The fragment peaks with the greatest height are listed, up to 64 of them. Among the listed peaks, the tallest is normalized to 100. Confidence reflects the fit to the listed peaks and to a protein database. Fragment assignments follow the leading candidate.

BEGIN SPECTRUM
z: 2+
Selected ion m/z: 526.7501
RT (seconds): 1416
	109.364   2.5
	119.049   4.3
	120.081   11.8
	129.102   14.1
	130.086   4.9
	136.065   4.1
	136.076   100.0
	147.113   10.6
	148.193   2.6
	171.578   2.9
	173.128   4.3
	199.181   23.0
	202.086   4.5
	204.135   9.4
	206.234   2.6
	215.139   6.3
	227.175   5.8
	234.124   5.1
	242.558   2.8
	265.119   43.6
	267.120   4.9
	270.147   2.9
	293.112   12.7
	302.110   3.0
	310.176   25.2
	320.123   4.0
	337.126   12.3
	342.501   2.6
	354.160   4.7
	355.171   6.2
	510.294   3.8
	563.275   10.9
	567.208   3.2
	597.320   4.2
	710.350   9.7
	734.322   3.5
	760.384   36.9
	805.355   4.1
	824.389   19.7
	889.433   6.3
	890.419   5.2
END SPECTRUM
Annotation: 129.102: y1-H2O; 130.086: y1-NH3; 136.076: imm(Y); 147.113: y1; 265.119: a2; 293.112: b2; 310.176: y2; 510.294: y4; 597.320: y5; 760.384: y6; 889.433: y7
Best candidate: YEYSSIYK 99%
Modified residues: none
Chemical formula: C50H69N9O16
Calculated mass: 1051.4862 Da
Intensity explained: 58%
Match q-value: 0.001
Residues the ladder does not order: S5-I6

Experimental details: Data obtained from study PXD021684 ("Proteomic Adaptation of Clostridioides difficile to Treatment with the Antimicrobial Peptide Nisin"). The sample was taken from Clostridioides difficile 630. Enzyme: trypsin. Fragmentation type: HCD.